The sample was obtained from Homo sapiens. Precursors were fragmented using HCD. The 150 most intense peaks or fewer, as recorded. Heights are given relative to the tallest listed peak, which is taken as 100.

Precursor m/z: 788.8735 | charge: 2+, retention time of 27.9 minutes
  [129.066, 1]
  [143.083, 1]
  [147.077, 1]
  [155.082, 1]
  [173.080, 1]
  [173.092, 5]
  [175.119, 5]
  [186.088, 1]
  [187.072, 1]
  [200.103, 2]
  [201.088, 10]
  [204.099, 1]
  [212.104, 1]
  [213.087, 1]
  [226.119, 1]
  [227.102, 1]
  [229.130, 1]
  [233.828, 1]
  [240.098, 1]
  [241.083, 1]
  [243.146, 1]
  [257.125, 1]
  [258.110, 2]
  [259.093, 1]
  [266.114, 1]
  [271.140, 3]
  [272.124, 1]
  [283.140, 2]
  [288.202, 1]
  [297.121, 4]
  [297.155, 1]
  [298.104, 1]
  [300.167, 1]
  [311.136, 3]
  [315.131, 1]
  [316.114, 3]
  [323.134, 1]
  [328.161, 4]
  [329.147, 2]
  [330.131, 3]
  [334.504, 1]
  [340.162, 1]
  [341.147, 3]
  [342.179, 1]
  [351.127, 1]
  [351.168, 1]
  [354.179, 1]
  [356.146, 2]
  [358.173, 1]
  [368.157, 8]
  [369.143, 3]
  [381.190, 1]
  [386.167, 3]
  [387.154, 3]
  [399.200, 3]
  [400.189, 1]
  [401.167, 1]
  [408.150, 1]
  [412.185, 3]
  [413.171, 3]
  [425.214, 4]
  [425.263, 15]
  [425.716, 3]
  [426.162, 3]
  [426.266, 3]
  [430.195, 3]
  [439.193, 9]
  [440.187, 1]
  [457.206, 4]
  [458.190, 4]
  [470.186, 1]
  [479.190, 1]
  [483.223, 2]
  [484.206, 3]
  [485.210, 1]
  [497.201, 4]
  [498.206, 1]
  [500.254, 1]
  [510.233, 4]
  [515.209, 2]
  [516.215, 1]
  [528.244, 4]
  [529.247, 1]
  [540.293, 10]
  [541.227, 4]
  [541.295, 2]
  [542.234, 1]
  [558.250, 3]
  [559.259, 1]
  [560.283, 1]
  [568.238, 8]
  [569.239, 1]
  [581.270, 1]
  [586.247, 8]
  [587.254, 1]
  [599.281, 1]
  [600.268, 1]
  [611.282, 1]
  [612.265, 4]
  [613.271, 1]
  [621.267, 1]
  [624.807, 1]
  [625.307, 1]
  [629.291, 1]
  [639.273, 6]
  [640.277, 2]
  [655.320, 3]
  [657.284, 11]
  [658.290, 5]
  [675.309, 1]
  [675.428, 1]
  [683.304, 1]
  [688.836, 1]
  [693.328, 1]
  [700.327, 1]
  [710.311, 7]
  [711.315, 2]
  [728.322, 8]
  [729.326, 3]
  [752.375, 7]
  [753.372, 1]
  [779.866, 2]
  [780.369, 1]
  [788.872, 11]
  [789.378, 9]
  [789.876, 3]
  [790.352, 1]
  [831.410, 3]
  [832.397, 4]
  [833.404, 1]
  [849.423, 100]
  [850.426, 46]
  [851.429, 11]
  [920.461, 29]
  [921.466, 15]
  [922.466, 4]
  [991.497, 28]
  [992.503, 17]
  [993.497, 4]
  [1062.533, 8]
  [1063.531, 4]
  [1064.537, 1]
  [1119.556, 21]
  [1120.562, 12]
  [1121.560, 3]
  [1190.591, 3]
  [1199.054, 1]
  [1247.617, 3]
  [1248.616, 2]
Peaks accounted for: 175.119 (y1), 288.202 (y2), 425.263 (y3), 540.293 (y4), 655.320 (y5), 752.375 (y6), 849.423 (y7), 920.461 (y8), 991.497 (y9), 1062.533 (y10), 1119.556 (y11), 560.283 (y11++), 1190.591 (y12), 1247.617 (y13), 688.836 (y14++), 201.088 (b2), 330.131 (b3), 387.154 (b4), 458.190 (b5), 515.209 (b6), 586.247 (b7), 657.284 (b8), 728.322 (b9), 831.410 (y7-H2O), 832.397 (y7-NH3), 369.143 (b4-H2O), 497.201 (b6-H2O), 568.238 (b7-H2O), 639.273 (b8-H2O), 710.311 (b9-H2O), 173.092 (a2), 430.195 (a5), 558.250 (a7), 629.291 (a8), 700.327 (a9), 779.866 (prec-H2O++), 788.872 (prec++), 129.066 (internal GA), 143.083 (internal AA), 186.088 (internal GAG), 187.072 (internal EG), 200.103 (internal AGA), 213.087 (internal PD), 240.098 (internal EGA-H2O), 241.083 (internal EE-H2O), 257.125 (internal GAGA), 258.110 (internal EGA), 259.093 (internal EE), 271.140 (internal AGAA), 298.104 (internal EEG-H2O), 315.131 (internal EGAG), 316.114 (internal EEG), 675.309 (internal PPDDHL), 426.266 (y3 13C), 498.206 (b6-H2O 13C), 516.215 (b6 13C), 541.295 (y4 13C), 569.239 (b7-H2O 13C), 587.254 (b7 13C), 640.277 (b8-H2O 13C), 658.290 (b8 13C), 711.315 (b9-H2O 13C), 729.326 (b9 13C), 753.372 (y6 13C), 780.369 (prec-H2O++ 13C), 789.378 (prec++ 13C), 789.876 (prec++ 13C2), 833.404 (y7-NH3 13C), 850.426 (y7 13C), 851.429 (y7 13C2), 921.466 (y8 13C), 922.466 (y8 13C2), 992.503 (y9 13C), 1063.531 (y10 13C), 1064.537 (y10 13C2), 1120.562 (y11 13C), 1121.560 (y11 13C2), 1248.616 (y13 13C)
Proposed peptide: AEEGAGAAAPPDDHLR
Confidence: confident, 99%
Chemical formula: C65H101N21O25 | Calculated monoisotopic mass: 1575.7277 Da | Share of listed intensity explained: 81% | Backbone bonds with an ion: 14 of 15 | Neutral mass: 1575.732 Da | Residues whose order the peaks leave open: A1-E2